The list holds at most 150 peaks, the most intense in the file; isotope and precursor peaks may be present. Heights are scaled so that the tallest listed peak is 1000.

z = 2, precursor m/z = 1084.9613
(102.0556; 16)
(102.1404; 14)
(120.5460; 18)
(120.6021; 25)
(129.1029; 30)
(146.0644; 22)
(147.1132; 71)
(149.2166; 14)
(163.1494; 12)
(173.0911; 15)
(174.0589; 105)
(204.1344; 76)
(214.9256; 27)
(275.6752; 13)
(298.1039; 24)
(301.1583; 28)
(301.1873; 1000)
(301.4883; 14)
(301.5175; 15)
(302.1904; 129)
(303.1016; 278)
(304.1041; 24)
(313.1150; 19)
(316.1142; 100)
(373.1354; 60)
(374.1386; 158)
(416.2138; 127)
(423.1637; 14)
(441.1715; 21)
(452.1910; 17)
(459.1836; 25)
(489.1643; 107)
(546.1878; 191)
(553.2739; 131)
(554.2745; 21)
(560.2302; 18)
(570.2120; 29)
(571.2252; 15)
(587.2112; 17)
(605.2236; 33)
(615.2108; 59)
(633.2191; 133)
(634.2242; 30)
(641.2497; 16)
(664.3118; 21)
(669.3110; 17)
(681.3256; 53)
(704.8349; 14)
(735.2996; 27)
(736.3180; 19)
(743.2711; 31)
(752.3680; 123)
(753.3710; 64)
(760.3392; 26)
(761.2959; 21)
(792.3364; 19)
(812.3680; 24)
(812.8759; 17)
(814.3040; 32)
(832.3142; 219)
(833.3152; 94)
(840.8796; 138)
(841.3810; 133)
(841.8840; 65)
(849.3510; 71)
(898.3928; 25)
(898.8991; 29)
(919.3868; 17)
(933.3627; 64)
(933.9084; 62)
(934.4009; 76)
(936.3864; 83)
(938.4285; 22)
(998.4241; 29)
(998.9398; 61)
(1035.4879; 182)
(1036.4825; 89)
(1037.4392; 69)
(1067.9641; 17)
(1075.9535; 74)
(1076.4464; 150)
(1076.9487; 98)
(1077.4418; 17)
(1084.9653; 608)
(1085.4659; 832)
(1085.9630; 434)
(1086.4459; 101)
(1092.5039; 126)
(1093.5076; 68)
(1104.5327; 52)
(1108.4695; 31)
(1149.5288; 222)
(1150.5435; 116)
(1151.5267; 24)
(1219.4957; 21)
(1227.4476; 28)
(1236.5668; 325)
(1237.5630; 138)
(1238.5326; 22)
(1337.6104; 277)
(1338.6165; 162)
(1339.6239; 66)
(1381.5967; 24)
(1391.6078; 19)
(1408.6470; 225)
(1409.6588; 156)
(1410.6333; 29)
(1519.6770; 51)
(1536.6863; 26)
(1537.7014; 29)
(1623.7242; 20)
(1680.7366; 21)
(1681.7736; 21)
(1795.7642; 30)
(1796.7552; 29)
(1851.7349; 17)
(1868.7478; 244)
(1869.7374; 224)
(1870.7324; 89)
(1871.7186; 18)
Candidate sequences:
* [Acetyl]-MEADGSQATSGGPGEAQHDPGK	99%
Mods: acetylation on the N-terminus; Formula: C86H133N27O37S; Monoisotopic mass: 2167.9076 Da; Bond coverage: 20 of 21; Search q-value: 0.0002
What each peak is: 301.1873 y3, 1085.4659 precursor 2+ isotope, 1084.9653 precursor 2+, 1085.9630 precursor 2+ 2nd isotope, 1236.5668 y13, 303.1016 b2, 1337.6104 y14, 1868.7478 b19, 1408.6470 y15, 1869.7374 b19 isotope, 1149.5288 y12, 832.3142 b8, 546.1878 b5, 1035.4879 y10, 1338.6165 y14 isotope, 374.1386 b3, 1409.6588 y15 isotope, 1076.4464 precursor-NH3 2+, 840.8796 y18 2+, 1237.5630 y13 isotope, 841.3810 y18 2+ isotope, 633.2191 b6, 553.2739 y5, 302.1904 y3 isotope, 416.2138 y4, 1092.5039 y11, 752.3680 y7, 489.1643 b4, 174.0589 b1, 316.1142 int EAD, 1076.9487 precursor-NH3 2+ isotope, 833.3152 b8 isotope, 1036.4825 y10 isotope, 1870.7324 b19 2nd isotope, 204.1344 y2, 1075.9535 precursor-H2O 2+, 147.1132 y1, 1093.5076 y11 isotope, 1339.6239 y14 2nd isotope, 841.8840 y18 2+ 2nd isotope, 753.3710 y7 isotope, 933.3627 b9, 933.9084 y20 2+, 373.1354 int EADG, 615.2108 b6-H2O, 681.3256 y6, 1519.6770 y16-NH3, 605.2236 a6, 814.3040 b8-H2O, 743.2711 b7-H2O, 129.1029 y1-H2O, 1795.7642 y19, 634.2242 b6 isotope, 1796.7552 y19 isotope, 1537.7014 y16 isotope, 998.4241 y21 2+, 898.8991 y19 2+ isotope, 760.3392 y16-NH3 2+, 1536.6863 y16, 898.3928 y19 2+, 812.3680 y17 2+, 304.1041 b2 isotope, 298.1039 int EAD-H2O, 146.0644 a1, 938.4285 y9, 554.2745 y5 isotope, 664.3118 y6-NH3, 1680.7366 y18, 1623.7242 y17, 1391.6078 y15-NH3, 1851.7349 b19-NH3, 452.1910 int AQHD, 669.3110 y14 2+, 1077.4418 precursor-NH3 2+ 2nd isotope, 812.8759 y17 2+ isotope, 102.0556 immonium E, 173.0911 int AT, 704.8349 y15 2+

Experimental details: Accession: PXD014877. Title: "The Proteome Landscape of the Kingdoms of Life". Enzyme: trypsin. Mass spectrometer Q Exactive, fragmentation HCD.